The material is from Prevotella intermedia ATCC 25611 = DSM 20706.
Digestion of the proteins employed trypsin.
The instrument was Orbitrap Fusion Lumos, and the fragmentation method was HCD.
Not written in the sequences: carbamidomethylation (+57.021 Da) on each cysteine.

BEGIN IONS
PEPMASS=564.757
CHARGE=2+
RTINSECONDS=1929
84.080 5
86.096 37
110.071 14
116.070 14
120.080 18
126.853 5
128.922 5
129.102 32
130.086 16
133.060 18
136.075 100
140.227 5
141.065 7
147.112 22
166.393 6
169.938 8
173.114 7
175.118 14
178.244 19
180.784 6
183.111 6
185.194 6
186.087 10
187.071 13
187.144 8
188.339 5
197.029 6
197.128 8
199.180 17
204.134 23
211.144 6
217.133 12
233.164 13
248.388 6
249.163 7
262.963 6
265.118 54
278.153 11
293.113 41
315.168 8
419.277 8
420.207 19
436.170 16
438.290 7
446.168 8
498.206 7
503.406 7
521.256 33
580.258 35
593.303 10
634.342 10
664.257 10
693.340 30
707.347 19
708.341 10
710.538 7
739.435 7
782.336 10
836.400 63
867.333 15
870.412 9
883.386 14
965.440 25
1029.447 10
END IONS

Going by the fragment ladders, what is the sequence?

The precursor is at m/z 564.757, its charge is 2+, and its neutral mass is 1127.499 Da.

y ladder, read from the C-terminal end, beginning with water plus a proton (19.018):
y1 147.112: +128.094 = K
y2 278.153: +131.041 = M
y(n) 580.258: +302.105 = unidentified residues
y(n) 693.340: +113.082 = L/I
y(n) 836.400: +143.060 = E(+14.02)
y(n) 965.440: +129.040 = E
Subtracting the last y ion from MH+: 163.07 = Y

With a proton (1.007) as the starting point, the b ladder from the N-terminus reads:
b2 293.113: +292.106 = a gap that fits E + Y (order open)
b3 436.170: +143.057 = E(+14.02)

These steps get as far as YEE(me)L[302.105]MK, leaving the gaps open. L is written for L/I.

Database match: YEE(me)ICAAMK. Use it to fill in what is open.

302.105 = C(cam)AA (calculated 302.105)
Peptide mass: 1127.499 Da (calculated).

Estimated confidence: 0.90
Marked peaks: imm K-NH3 84.08, imm L/I 86.10, y1-H2O 129.10, y1-NH3 130.09, imm Y 136.08, y1 147.11, a2 265.12, y2 278.15, b2 293.11, b3 436.17, y5 580.26, y6 693.34, y7 836.40, y8 965.44